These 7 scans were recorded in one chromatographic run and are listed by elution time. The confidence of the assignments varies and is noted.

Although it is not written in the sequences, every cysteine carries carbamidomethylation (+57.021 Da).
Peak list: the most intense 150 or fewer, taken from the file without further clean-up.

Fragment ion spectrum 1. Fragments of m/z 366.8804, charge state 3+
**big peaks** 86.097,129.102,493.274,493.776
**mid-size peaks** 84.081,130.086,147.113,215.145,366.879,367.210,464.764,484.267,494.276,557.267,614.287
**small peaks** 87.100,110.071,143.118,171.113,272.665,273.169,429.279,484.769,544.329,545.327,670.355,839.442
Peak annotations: 147.113 y1 +K, 429.279 y4 +GPK, 215.145 y4^2+, 464.764 y8^2+, 493.274 y9^2+ +G, 171.113 b2 +LG, 670.355 b6, 129.102 y1-H2O, 130.086 y1-NH3, 484.267 y9-H2O^2+, 143.118 a2, 366.879 precursor^3+, 84.081 imm. K-NH3, 86.097 imm. L/I, 87.100 imm. L/I 13C, 367.210 precursor^3+ 13C, 484.769 y9-H2O^2+ 13C, 493.776 y9^2+ 13C, 494.276 y9^2+ 13C2
Assignment: LGVREDGPKK (fairly high, 90%)
Error: +0.1 ppm
Explained intensity: 91%
Backbone bonds with an ion: 4 of 9
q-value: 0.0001
Source protein: Enoyl-[acyl-carrier-protein] reductase [NADH] (fabV, Q88E33)
Protein positions: 35-44
Taxon: Pseudomonas putida
Residues the ladder does not order: V3-D6, G7-K9

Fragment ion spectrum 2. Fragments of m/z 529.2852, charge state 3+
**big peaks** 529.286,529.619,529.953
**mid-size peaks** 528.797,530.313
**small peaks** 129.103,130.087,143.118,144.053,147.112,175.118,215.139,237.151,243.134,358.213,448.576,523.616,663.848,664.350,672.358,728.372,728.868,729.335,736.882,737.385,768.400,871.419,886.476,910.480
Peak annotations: 175.118 y1 +R, 237.151 y4^2+ +AAR, 358.213 y6^2+ +LE, 672.358 y11^2+, 448.576 y11^3+, 736.882 y12^2+ +E, 243.134 b2 +IE, 871.419 b7, 663.848 y11-NH3^2+, 728.372 y12-NH3^2+, 215.139 a2, 523.616 precursor-NH3^3+, 529.286 precursor^3+, 529.619 precursor^3+ 13C, 529.953 precursor^3+ 13C2, 664.350 y11-NH3^2+ 13C, 728.868 y12-NH3^2+ 13C, 737.385 y12^2+ 13C
Assignment: IEQSRQELEAARR (fairly high, 90%)
Error: +0.3 ppm
Explained intensity: 84%
Backbone bonds with an ion: 5 of 12
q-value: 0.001
Source protein: Chaperone protein ClpB (clpB, Q88Q71)
Protein positions: 479-491
Taxon: Pseudomonas putida
Residues the ladder does not order: Q3-E7, L8-E9, A10-R12

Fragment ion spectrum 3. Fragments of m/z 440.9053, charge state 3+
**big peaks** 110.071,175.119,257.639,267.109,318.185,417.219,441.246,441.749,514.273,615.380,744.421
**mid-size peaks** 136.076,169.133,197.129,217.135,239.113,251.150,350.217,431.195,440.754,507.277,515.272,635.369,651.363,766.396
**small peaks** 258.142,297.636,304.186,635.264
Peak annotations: 175.119 y1 +R, 417.219 y4 +GNA, 514.273 y5 +P, 257.639 y5^2+, 350.217 b3 +VLH, 251.150 LH internal, 110.071 imm. H, 258.142 y5^2+ 13C, 515.272 y5 13C
Assignment: VLHLETNPGNAR (fairly high, 90%)
Error: -0.4 ppm
Explained intensity: 42%
Backbone bonds with an ion: 4 of 11
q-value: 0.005
Source protein: UPF0313 protein PP_4872 (PP_4872, Q88DF3)
Protein positions: 312-323
Taxon: Pseudomonas putida
Residues the ladder does not order: V1-H3, L4-N7, G9-A11

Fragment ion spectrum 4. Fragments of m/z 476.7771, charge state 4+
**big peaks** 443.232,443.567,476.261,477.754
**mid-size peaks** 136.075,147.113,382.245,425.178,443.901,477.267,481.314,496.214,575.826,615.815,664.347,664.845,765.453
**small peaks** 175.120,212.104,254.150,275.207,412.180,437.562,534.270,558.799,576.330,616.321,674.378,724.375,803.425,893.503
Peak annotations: 147.113 y1 +K, 275.207 y2 +K, 765.453 y6, 893.503 y7 +Q, 575.826 y10^2+ +SGL, 382.245 b4, 481.314 b5 +V, 254.150 PGV internal, 136.075 imm. Y, 576.330 y10^2+ 13C
Assignment: KPGVVTTASGLQYEVVKK (fairly high, 90%)
Error: +0.8 ppm
Explained intensity: 17%
Backbone bonds with an ion: 7 of 17
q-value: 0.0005
Source protein: Peptidyl-prolyl cis-trans isomerase (fklB-II, Q88M60)
Protein positions: 117-134
Taxon: Pseudomonas putida
Residues the ladder does not order: K1-V4, T6-A8, S9-L11, Y13-V16

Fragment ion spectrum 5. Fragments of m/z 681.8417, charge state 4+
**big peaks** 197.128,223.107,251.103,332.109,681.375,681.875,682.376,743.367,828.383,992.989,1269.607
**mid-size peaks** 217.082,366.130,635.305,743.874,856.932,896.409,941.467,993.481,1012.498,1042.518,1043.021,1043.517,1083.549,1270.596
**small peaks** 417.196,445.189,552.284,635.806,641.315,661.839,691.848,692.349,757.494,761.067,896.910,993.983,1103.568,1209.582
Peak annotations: 1209.582 y11, 661.839 y12^2+ +L, 743.367 y13^2+ +Y, 856.932 y15^2+ +NL, 992.989 y18^2+ +GSQ, 1042.518 y19^2+ +V, 217.082 b2 +TD, 332.109 b3 +D, 445.189 b4 +L, 641.315 b6 +PV, 1012.498 b10, 1083.549 y20-NH3^2+, 417.196 a4, 197.128 PV internal, 743.874 y13^2+ 13C, 1043.021 y19^2+ 13C, 1043.517 y19^2+ 13C2
Assignment: TDDLPVVGSQNLYLTGHDEVHSISK (low, 45%) / TDDLPVVGSQNLYLTGHDEVHSLSK (low, 45%)

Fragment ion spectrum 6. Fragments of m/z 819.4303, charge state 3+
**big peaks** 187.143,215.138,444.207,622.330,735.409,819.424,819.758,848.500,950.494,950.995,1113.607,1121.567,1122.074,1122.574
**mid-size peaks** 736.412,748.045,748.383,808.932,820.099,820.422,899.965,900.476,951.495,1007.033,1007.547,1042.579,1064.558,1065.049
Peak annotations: 622.330 y5, 735.409 y6 +L, 848.500 y7 +I, 1042.579 y9 +GH, 1113.607 y10 +A, 899.965 y16^2+, 950.494 y17^2+ +T, 1007.033 y18^2+ +L, 1064.558 y19^2+ +D, 1121.567 y20^2+ +N, 748.045 y20^3+, 215.138 b2 +TL, 444.207 b4 +ND, 187.143 a2, 819.424 precursor^3+, 736.412 y6 13C, 748.383 y20^3+ 13C, 819.758 precursor^3+ 13C, 820.099 precursor^3+ 13C2, 950.995 y17^2+ 13C, 951.495 y17^2+ 13C2, 1122.074 y20^2+ 13C, 1122.574 y20^2+ 13C2
Assignment: TLNDLTEEDKALAGHILFTAQR (fairly high, 90%)
Error: -0.7 ppm
Explained intensity: 94%
Backbone bonds with an ion: 10 of 21
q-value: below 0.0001
Source protein: Aminoacyl-adenylate hydrolase/purine nucleoside phosphoramidase (hinT, Q88QR0)
Protein positions: 48-69
Taxon: Pseudomonas putida
Residues the ladder does not order: T1-L2, E7-L12, G14-H15, F18-R22

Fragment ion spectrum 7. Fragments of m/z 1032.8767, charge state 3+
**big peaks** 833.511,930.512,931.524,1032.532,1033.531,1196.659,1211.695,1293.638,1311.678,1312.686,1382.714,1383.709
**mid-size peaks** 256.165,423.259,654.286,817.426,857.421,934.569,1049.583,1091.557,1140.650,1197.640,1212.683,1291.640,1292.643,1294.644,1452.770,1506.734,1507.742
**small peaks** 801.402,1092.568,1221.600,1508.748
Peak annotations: 423.259 y3 +YLK, 833.511 y7, 1049.583 y9 +DT, 1196.659 y10 +F, 1311.678 y11 +D, 1382.714 y12 +A, 256.165 b3 +LAA, 817.426 b8, 930.512 b9 +I, 1140.650 b11 +PL, 1211.695 b12 +A, 801.402 b15^2+ +CET, 931.524 b9 13C, 1312.686 y11 13C, 1383.709 y12 13C
Assignment: LAAAGYNRIPLACETLADFDTPLSIYLK (fairly high, 90%)
Error: +2.6 ppm
Explained intensity: 56%
Backbone bonds with an ion: 12 of 27
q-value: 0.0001
Source protein: Anthranilate synthase component 1 (trpE, Q88QS1)
Protein positions: 9-36
Taxon: Pseudomonas putida
Residues the ladder does not order: L1-A3, A4-R8, P10-L11, C13-T15, D20-T21, P22-I25, Y26-K28

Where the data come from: organism=Pseudomonas putida KT2440. Recorded for this sample: strain: PaW85 (KT2440 isogenic); material: whole cells; genotype: wild type; medium: M9 glucose + casamino acids; time: mid-log phase. Enzyme: trypsin. Mass spectrometer: LTQ Orbitrap XL.